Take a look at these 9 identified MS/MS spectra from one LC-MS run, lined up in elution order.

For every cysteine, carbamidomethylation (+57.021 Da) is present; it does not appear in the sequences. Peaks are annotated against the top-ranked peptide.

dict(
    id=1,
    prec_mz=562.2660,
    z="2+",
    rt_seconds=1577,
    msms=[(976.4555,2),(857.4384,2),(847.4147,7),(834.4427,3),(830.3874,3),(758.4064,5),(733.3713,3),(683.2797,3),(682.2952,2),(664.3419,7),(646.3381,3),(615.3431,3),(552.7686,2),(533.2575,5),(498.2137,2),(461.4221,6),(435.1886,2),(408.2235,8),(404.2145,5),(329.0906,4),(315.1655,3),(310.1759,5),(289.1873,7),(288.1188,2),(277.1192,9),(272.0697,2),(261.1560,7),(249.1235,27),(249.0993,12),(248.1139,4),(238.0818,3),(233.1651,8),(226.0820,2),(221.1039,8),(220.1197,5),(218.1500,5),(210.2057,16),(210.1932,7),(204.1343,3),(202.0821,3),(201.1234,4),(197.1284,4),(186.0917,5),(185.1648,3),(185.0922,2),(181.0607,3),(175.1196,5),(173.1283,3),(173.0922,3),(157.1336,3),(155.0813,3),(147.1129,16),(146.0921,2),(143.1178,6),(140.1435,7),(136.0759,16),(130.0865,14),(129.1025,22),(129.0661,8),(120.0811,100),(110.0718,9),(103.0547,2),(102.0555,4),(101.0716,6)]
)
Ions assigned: imm E 102.0555; imm F 120.0811; y1-H2O 129.1025; y1-NH3 130.0865; y1 147.1129; y2-NH3 201.1234; internal-NS 202.0821; y2 218.1500; a2 249.1235; b2 277.1192; y3 289.1873; internal-NSL 315.1655; y4 404.2145; y5 533.2575; y6 646.3381; y7 733.3713; y8-NH3 830.3874; y8 847.4147; y9 976.4555
Sequences that fit:
1. FENSLEDAAK [0.99]

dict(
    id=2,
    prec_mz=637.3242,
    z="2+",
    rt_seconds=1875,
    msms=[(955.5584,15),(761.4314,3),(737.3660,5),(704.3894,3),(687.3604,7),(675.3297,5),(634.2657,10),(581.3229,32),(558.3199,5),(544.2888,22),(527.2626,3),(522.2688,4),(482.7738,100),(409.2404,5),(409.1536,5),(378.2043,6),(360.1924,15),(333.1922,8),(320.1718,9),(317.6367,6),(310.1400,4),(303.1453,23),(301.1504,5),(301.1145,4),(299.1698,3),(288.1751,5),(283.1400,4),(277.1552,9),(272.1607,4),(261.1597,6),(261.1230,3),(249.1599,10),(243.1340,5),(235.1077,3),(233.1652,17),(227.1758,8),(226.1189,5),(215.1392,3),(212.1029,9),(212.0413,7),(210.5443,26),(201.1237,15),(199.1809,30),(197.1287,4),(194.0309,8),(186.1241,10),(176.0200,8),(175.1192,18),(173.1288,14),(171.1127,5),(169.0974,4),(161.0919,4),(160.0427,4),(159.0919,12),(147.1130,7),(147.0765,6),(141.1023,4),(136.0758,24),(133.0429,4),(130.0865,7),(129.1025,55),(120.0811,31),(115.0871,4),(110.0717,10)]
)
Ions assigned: y1-H2O 129.1025; y1-NH3 130.0865; y1 147.1130; imm W 159.0919; b2-NH3 169.0974; b2 186.1241; b5-NH3++ 235.1077; b3-H2O 283.1400; b3 301.1504; y2 333.1922; y4-NH3 527.2626; y4 544.2888; y5 675.3297
Sequences that fit:
1. GKDNALMPNWK [0.90]

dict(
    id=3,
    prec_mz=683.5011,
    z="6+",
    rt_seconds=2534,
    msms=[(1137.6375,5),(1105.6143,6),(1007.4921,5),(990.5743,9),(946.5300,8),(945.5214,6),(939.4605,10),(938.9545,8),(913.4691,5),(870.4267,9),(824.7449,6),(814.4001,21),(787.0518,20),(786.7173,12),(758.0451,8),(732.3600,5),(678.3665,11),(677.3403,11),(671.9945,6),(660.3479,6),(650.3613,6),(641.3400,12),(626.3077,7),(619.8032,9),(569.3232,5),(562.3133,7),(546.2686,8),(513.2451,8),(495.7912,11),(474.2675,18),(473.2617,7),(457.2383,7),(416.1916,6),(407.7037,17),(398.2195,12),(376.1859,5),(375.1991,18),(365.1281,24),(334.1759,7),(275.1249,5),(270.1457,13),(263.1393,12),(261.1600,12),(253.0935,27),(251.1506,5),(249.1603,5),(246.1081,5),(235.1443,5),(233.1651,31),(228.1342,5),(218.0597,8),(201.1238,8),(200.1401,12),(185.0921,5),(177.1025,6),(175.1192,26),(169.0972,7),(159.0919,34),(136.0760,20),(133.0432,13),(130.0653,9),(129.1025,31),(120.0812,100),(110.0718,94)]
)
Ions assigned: imm H 110.0718; imm F 120.0812; imm C(cam) 133.0432; imm Y 136.0760; imm W 159.0919; y1 175.1192; internal-LS 201.1238; internal-GC 218.0597; a2 233.1651; internal-SGT 246.1081; internal-LH 251.1506; internal-HD 253.0935; b2 261.1600; internal-HH 275.1249; y3 375.1991; b3 398.2195; y4-NH3 457.2383; y4 474.2675; b4 513.2451; b10++ 546.2686; b11++ 619.8032; y15+++ 626.3077; y5 660.3479; y16+++ 671.9945; y20+++ 786.7173; y20+++ isotope 787.0518; y14++ 870.4267; y15++ 938.9545; y15++ isotope 939.4605; y16++ 1007.4921
Sequences that fit:
1. FLHDPTSVHGFVGCALSGTVHHFYRPEGSDKWVAER [0.90]

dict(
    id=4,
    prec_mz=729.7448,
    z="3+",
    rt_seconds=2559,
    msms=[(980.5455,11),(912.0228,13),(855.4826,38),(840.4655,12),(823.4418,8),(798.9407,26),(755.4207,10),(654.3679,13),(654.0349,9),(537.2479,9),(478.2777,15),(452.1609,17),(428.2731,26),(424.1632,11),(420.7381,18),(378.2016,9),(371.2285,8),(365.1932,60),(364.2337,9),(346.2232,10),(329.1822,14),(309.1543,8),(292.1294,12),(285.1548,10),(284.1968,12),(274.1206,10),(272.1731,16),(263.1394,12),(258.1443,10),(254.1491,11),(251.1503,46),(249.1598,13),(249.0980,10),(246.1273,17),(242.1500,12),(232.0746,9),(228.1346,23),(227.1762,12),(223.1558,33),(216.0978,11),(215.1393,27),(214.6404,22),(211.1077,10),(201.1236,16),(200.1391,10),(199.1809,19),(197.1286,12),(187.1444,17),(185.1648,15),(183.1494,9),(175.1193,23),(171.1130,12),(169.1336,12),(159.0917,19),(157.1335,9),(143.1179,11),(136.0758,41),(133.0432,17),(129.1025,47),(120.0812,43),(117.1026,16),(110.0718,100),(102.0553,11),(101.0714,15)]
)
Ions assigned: imm Q 101.0714; imm E 102.0553; imm H 110.0718; y1 175.1193; a2 200.1391; b2-NH3 211.1077; y3++ 214.6404; b2 228.1346; internal-SAV 258.1443; y2 272.1731; internal-AVL 284.1968; internal-HLI 364.2337; b3 365.1932; internal-ISAV 371.2285; y7++ 420.7381; y3 428.2731; b4 478.2777; y18+++ 654.0349; y18+++ isotope 654.3679; y14++ 755.4207; y15++ 798.9407; y7-NH3 823.4418; y7 840.4655; y16++ 855.4826; y17++ 912.0228; y18++ 980.5455
Sequences that fit:
1. VQHLISAVLSGEIPVTDRPR [0.90]

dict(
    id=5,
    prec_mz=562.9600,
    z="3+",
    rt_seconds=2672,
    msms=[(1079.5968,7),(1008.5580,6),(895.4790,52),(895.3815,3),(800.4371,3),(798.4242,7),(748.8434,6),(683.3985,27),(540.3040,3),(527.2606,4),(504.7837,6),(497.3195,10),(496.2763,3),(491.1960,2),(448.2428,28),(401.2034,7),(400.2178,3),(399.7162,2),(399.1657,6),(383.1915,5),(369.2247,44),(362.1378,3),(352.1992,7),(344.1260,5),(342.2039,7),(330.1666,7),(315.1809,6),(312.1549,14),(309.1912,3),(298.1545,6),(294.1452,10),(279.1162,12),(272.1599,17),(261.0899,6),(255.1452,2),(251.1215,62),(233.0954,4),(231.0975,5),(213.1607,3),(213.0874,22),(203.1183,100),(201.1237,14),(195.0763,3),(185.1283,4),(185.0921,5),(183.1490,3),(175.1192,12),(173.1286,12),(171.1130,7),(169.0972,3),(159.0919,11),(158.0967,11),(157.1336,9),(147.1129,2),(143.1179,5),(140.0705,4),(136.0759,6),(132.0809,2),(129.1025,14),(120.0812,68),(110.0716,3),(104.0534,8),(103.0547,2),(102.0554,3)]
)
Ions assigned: imm E 102.0554; imm M 104.0534; imm F 120.0812; internal-VA-CO 143.1179; internal-AL-CO 157.1336; imm W 159.0919; internal-VA 171.1130; internal-TV-CO 173.1286; y1 175.1192; internal-PD-CO 185.0921; internal-AL 185.1283; internal-TV 201.1237; internal-PD 213.0874; internal-ET 231.0975; internal-ME-CO 233.0954; a2 251.1215; y2-NH3 255.1452; internal-ME 261.0899; internal-TVA 272.1599; b2 279.1162; internal-ETV-H2O 312.1549; internal-WK 315.1809; internal-ETV 330.1666; y5++ 342.2039; internal-MET-H2O 344.1260; y3-NH3 352.1992; internal-MET 362.1378; y3 369.2247; internal-PDW 399.1657; y6++ 399.7162; internal-ETVA 401.2034; y7++ 448.2428; b4-H2O 491.1960; y8-NH3++ 496.2763; y4 497.3195; y8++ 504.7837; internal-PDWK 527.2606; y9++ 540.3040; y5 683.3985; y6 798.4242; y7 895.4790; y8 1008.5580; y9 1079.5968
Sequences that fit:
1. FMETVALPDWKPPR [0.99]

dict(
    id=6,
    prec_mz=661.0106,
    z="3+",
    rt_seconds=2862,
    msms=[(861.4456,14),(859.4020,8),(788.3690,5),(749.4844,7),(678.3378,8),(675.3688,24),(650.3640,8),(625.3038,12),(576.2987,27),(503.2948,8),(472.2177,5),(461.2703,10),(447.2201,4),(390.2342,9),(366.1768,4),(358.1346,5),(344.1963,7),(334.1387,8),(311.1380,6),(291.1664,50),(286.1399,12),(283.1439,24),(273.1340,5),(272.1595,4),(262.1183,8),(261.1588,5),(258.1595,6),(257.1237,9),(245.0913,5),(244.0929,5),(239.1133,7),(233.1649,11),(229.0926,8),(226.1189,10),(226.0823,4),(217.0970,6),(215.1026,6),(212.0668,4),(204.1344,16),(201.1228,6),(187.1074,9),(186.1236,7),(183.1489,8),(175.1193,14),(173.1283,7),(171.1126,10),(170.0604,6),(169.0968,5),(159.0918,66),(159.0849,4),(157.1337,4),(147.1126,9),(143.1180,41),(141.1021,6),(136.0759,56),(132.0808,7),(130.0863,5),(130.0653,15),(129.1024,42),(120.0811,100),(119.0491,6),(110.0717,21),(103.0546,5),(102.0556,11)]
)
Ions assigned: imm E 102.0556; imm F 120.0811; y1-H2O 129.1024; y1-NH3 130.0863; internal-AV-CO 143.1180; y1 147.1126; imm W 159.0918; internal-AV 171.1126; y2-H2O 186.1236; y2-NH3 187.1074; y2 204.1344; internal-VD 215.1026; internal-NE-H2O 226.0823; internal-NN 229.0926; internal-LF-CO 233.1649; internal-NE 244.0929; b2-NH3 245.0913; internal-LF 261.1588; b2 262.1183; internal-VDA 286.1399; y3 291.1664; internal-NNE 358.1346; y4 390.2342; y5 461.2703; internal-WVDA 472.2177; b4 503.2948; y6 576.2987; b5 650.3640; y7 675.3688; y8 861.4456
Sequences that fit:
1. FNKLFINNEWVDAVSGK [0.99]

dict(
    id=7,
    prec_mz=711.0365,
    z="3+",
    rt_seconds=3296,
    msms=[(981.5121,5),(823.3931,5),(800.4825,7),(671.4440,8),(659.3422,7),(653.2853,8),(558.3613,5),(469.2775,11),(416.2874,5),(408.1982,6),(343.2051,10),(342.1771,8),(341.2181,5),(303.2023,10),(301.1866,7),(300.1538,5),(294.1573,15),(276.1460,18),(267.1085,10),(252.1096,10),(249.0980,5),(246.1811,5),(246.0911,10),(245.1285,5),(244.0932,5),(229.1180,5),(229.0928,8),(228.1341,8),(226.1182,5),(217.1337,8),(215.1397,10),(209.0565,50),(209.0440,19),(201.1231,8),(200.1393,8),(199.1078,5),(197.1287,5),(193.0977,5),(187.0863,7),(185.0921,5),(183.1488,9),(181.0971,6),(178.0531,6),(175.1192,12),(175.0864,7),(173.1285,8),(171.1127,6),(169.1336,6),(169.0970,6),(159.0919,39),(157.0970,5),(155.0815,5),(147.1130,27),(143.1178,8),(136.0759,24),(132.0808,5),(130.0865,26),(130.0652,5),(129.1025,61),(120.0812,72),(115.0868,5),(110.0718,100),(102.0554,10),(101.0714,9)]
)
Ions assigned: imm E 102.0554; imm H 110.0718; a2 129.1025; y1-NH3 130.0865; y1 147.1130; b2 157.0970; y2 246.1811; b3-H2O 276.1460; b3 294.1573; internal-LAD 300.1538; y3 303.2023; internal-ALGV 341.2181; b4 408.1982; y4 416.2874; y9++ 469.2775; y6 558.3613; b6 653.2853; y7 671.4440; y8 800.4825
Sequences that fit:
1. GVHNMNLADIEHEIAALGVK [0.99]

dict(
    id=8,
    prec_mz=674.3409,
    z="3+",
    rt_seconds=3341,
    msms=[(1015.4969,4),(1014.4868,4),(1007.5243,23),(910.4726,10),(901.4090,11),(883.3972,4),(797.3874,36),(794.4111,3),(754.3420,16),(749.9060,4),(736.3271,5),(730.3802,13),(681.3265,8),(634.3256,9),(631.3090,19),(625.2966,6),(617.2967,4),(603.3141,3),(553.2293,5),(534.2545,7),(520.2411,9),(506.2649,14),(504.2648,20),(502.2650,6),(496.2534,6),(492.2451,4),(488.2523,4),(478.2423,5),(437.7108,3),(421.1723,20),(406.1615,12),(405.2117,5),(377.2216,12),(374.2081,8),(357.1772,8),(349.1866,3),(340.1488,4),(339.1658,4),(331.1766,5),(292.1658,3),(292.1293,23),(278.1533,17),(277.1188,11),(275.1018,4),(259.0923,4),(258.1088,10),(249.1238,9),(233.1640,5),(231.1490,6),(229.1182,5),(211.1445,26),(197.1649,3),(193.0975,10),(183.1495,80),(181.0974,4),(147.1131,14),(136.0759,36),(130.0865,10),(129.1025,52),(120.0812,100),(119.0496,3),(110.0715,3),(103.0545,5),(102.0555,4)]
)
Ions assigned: imm E 102.0555; imm F 120.0812; y1-H2O 129.1025; y1-NH3 130.0865; imm Y 136.0759; y1 147.1131; internal-LP-CO 183.1495; a2 193.0975; internal-LP 211.1445; internal-EV 229.1182; internal-FE-CO 249.1238; internal-QE 258.1088; internal-EE 259.0923; internal-FE 277.1188; y2 278.1533; internal-YQ 292.1293; internal-YK 292.1658; b3-H2O 331.1766; internal-QEV-H2O 339.1658; b3 349.1866; internal-QEV 357.1772; internal-PIY 374.2081; y3 377.2216; internal-KFE 405.2117; internal-FEE 406.1615; internal-YQE 421.1723; b4-H2O 478.2423; y4-H2O 488.2523; b4 496.2534; internal-PIYQ 502.2650; y8++ 504.2648; y4 506.2649; internal-YQEV 520.2411; internal-KFEE 534.2545; internal-FEEF 553.2293; y5-NH3 617.2967; b5 625.2966; internal-PIYQE 631.3090; y5 634.3256; internal-PIYQEV 730.3802; b6-H2O 736.3271; b6 754.3420; y6 797.3874; b7-H2O 883.3972; b7 901.4090; y7 910.4726; y8 1007.5243; b8 1014.4868; b8 isotope 1015.4969
Sequences that fit:
1. GYKFEEFLPIYQEVMK [0.99]

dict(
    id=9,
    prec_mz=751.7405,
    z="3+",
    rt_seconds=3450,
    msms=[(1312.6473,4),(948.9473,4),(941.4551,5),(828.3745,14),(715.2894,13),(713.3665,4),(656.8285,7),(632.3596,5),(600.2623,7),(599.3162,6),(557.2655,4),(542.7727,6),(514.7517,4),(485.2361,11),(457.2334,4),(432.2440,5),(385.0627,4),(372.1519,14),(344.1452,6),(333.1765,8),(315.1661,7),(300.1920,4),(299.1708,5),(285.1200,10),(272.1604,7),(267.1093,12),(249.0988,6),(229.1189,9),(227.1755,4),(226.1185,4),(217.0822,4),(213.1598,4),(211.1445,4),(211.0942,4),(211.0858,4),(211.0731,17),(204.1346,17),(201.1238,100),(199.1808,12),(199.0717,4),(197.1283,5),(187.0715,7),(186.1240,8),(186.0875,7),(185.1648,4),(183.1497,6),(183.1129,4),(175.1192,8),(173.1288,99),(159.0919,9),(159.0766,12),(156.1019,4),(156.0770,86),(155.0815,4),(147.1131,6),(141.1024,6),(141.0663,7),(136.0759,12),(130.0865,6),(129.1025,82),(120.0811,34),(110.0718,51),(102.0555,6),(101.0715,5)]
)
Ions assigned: imm Q 101.0715; imm E 102.0555; imm H 110.0718; y1-H2O 129.1025; y1-NH3 130.0865; y1 147.1131; a2 173.1288; b2-H2O 183.1129; y2-H2O 186.1240; b2 201.1238; y2 204.1346; b3 272.1604; internal-AQV 299.1708; internal-SLV 300.1920; y3-H2O 315.1661; y3 333.1765; y4 432.2440; y6 632.3596
Sequences that fit:
1. SLASSEAQVAHLNSLLSLVEGK [0.90]
Likely co-fragmented peptide: DIKDGVREDVGQLLDDLSEH (3+, m/z 751.70): y1 156.0770; b2 229.1189; y2 285.1200; y3 372.1519; y4 485.2361; y5 600.2623; y6 715.2894; y7 828.3745; y8 941.4551; b12 1312.6473

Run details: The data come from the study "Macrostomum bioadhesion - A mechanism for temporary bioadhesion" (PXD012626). Biological source: Macrostomum lignano. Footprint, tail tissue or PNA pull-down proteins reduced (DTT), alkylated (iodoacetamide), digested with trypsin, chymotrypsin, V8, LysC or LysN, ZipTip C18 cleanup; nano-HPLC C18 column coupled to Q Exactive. Conditions of this sample: strain: DV1. The protein sample was treated with trypsin for digestion. Spectra were recorded on Q Exactive using HCD fragmentation.